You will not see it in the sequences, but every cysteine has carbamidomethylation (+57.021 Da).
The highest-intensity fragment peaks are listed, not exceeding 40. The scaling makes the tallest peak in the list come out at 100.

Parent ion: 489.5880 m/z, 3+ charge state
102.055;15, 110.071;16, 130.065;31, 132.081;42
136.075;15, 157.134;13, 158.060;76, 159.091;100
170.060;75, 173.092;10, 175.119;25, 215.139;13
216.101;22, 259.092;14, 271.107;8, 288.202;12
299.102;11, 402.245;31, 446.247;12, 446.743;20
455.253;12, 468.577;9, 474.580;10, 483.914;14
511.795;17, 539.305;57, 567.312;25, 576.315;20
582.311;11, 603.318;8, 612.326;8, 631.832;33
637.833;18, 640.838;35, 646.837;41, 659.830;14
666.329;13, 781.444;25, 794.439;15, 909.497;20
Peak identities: 175.119: y1; 288.202: y2; 402.245: y3; 539.305: y4; 781.444: y5; 909.497: y6; 455.253: y6^2; 511.795: y7^2; 576.315: y8^2; 640.838: y9^2; 446.743: y6-17^2; 567.312: y8-18^2; 631.832: y9-18^2; 483.914: precursor-17^3; 259.092: internal EE; 102.055: imm(E); 110.071: imm(H); 159.091: imm(W)
Peptide: WEEIQK[GG]HNLR
Match probability: 99%
PTMs: a diglycine remnant of ubiquitin on K6
Elemental formula: C64H99N21O19
Theoretical neutral mass: 1465.7426 Da
Precursor error: -0.3 ppm
Explained intensity: 51%
Bond coverage: 9 of 9
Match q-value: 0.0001
Species: Mus musculus
Order taken from the database: none

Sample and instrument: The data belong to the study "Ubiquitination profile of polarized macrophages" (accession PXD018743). Organism: Mus musculus. Conditions of this sample: material: macrophages; treatment: lipopolysaccharide; extract: K-ε-GG ubiquitin remnant peptide enrichment. The protein sample was treated with trypsin for digestion. Setup: Q Exactive, HCD.